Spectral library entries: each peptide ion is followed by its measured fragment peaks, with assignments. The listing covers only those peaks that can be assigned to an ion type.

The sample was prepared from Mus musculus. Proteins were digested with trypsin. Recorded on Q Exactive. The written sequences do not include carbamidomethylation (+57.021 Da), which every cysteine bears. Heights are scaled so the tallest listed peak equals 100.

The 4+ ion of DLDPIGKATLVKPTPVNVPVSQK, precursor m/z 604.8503
101.07,13 <imm. Q>
129.10,75 <y1-H2O+>
130.09,13 <y1-NH3+>
147.11,23 <y1+>
169.13,28 <internal PV-CO>
171.11,10 <internal IG>
183.15,22 <internal PI-CO>
186.12,17 <internal GK>
197.13,21 <internal PV>
199.11,8 <internal PT>
200.14,12 <internal KA>
201.12,100 <a2+>
211.14,8 <internal PI>
215.14,6 <internal TL>
216.10,9 <internal SQ>
229.12,34 <b2+>
258.14,9 <y2-NH3+>
268.16,6 <internal PIG>
275.17,6 <y2+>
279.66,18 <y5++>
284.16,4 <internal PVS>
311.17,14 <internal PVN>
327.20,8 <internal KPT>
344.14,13 <b3+>
362.20,33 <y3+>
396.26,8 <internal PIGK>
412.22,4 <internal TPVN>
461.27,13 <y4+>
484.28,7 <y9++>
558.32,83 <y5+>
657.38,7 <y6+>
771.44,12 <y7+>
1123.62,7 <b11+>
1165.65,7 <y11+>
Confidence: 0.99

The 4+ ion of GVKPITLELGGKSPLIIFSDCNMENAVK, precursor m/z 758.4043
102.05,8 <imm. E>
104.05,6 <imm. M>
120.08,100 <imm. F>
129.10,95 <a2+>
130.09,13 <y1-NH3+>
133.04,8 <imm. C(cam)>
147.11,24 <y1+>
157.10,8 <b2+>
183.15,18 <internal PI-CO>
185.09,10 <internal SP>
211.14,18 <internal PI>
215.14,7 <internal IT>
233.16,7 <internal IF-CO>
246.18,8 <y2+>
261.16,7 <internal IF>
298.17,7 <internal SPL>
317.22,7 <y3+>
324.23,6 <internal PLI>
365.22,7 <b4-NH3+>
431.26,11 <y4+>
554.32,6 <internal PITLE>
560.30,11 <y5+>
691.34,9 <y6+>
745.95,20 <b15++>
802.49,26 <b16++>
805.38,11 <y7+>
838.50,6 <b8+>
859.03,10 <b17++>
965.41,11 <y8+>
1080.44,11 <y9+>
1167.47,24 <y10+>
1314.54,13 <y11+>
Confidence: 0.99

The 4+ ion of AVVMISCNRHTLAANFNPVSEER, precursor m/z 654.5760
110.07,54 <imm. H>
112.09,6 <imm. R-NH3>
120.08,100 <imm. F>
143.12,49 <a2+>
158.09,8 <y1-NH3+>
169.13,38 <internal PV-CO>
171.11,38 <b2+>
175.12,36 <y1+>
197.13,18 <internal PV>
201.12,7 <internal IS>
203.12,9 <internal VM-CO>
231.12,9 <internal VM>
245.13,8 <internal MI>
270.18,33 <b3+>
304.16,28 <y2+>
358.68,24 <y6++>
401.22,10 <b4+>
520.23,68 <y4+>
619.30,27 <y5+>
635.31,17 <b11++>
636.81,12 <y22++++>
683.35,6 <b12-NH3++>
691.85,11 <b12++>
699.33,7 <y6-NH3+>
716.35,95 <y6+>
727.37,20 <b13++>
762.89,14 <b14++>
763.39,14 <b14++ isotope>
819.91,33 <b15++>
893.44,11 <b16++>
950.46,12 <b17++>
Confidence: 0.99